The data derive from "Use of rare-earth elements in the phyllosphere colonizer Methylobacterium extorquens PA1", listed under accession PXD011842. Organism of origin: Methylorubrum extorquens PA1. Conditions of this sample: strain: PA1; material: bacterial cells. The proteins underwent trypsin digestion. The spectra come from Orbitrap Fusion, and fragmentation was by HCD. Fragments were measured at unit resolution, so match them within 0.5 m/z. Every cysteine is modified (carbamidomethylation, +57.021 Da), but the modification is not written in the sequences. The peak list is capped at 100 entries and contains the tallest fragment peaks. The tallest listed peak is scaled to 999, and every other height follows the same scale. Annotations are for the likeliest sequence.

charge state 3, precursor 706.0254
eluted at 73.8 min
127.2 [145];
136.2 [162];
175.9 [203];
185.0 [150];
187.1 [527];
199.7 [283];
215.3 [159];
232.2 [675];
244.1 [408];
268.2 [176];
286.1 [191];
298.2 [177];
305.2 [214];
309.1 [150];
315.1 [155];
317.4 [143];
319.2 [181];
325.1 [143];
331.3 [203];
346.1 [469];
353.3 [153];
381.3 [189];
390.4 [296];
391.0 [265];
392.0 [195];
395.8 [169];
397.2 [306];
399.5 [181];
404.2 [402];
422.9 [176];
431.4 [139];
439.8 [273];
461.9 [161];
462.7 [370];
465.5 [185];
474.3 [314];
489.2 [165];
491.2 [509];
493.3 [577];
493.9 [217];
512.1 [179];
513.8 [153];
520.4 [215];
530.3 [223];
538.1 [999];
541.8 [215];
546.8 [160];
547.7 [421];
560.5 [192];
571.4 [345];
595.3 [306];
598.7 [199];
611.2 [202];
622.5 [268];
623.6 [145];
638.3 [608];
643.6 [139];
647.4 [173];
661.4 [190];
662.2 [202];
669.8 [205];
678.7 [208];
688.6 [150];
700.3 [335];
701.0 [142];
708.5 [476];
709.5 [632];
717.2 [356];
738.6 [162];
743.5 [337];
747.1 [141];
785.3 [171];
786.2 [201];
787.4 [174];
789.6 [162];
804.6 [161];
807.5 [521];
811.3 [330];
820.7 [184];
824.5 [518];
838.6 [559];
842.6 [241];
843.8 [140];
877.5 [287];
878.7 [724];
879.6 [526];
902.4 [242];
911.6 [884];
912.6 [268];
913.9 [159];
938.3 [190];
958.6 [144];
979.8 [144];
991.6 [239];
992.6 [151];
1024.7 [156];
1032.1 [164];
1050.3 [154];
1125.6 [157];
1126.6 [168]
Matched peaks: y2 (232.2), y3 (331.3), y4 (491.2), y5 (638.3), y6 (709.5), y7 (824.5), y8 (911.6), y9 (1024.7), y10 (1125.6), b7^2+ (319.2), b8 (708.5), b9 (807.5), b10 (878.7), b10^2+ (439.8), b11 (991.6), y2-17 (215.3), b12-18^2+ (538.1), precursor-18^3+ (700.3), b10 isotope (879.6), y8 isotope (912.6), b11 isotope (992.6)
Top hit: VAHSAGNAVALTLSDAFCVGR (prob. 99%)
Matched intensity: 34%
Cleavages seen: 13 of 20
Protein: Adenosine kinase (BK022_13395, A0A1S1P509)
Protein positions: 176-196
Taxon: Methylorubrum extorquens
Measured neutral mass: 2115.054 Da
Order taken from the database: V1-N7, G20-R21